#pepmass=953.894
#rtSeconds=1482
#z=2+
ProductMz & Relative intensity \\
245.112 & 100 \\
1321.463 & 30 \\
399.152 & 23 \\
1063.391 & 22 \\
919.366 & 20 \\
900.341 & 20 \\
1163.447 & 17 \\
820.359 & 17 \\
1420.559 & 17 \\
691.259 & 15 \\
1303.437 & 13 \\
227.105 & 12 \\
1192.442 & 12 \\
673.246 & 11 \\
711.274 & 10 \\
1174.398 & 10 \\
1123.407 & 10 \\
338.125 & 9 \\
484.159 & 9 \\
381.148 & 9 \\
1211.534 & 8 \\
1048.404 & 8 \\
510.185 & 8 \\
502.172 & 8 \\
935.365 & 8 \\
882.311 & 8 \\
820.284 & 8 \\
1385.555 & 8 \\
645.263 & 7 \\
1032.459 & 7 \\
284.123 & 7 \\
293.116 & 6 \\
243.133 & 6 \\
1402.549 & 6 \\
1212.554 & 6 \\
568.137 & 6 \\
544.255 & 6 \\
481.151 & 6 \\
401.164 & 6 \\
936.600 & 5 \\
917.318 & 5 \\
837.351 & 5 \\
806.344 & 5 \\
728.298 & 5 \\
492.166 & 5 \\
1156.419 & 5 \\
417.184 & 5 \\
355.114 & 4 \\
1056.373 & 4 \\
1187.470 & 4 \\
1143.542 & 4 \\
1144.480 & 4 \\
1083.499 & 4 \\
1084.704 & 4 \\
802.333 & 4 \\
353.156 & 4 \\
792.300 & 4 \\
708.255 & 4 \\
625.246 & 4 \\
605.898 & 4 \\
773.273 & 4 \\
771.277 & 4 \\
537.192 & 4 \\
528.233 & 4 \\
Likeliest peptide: QEDEPEGDYEEVLEPE (probable, 90%)
Modified residues: none
Elemental formula: C80H115N17O37
Neutral mass: 1905.773 Da
Order not fixed by the main ion series: Q1-E4, P5-Y9, L13-E14, P15-E16
Fragment ions:
ion	m/z
y2	245.112
b4	502.172
b9	1063.391
b10	1192.442
b11	1321.463
b12	1420.559
y2-H2O	227.105
b4-H2O	484.159
b8-H2O	882.311
b10-H2O	1174.398
b11-H2O	1303.437
b12-H2O	1402.549
internal PEG	284.123
internal PEGD	399.152
internal PEGDYE	691.259

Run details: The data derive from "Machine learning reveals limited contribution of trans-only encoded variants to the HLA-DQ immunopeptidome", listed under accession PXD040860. Sampled organism(s): Homo sapiens. Sample details: run type: fraction series; strain: IHW09023; material: HLA-homozygous B lymphoblastoid cells; medium: RPMI with 15% fetal bovine serum and sodium pyruvate; extract: HLA-DQ-bound peptides (SPVL3 antibody affinity eluate); fraction: RP-HPLC fraction 21. There was no protease digestion in this experiment. Spectra from TripleTOF 5600.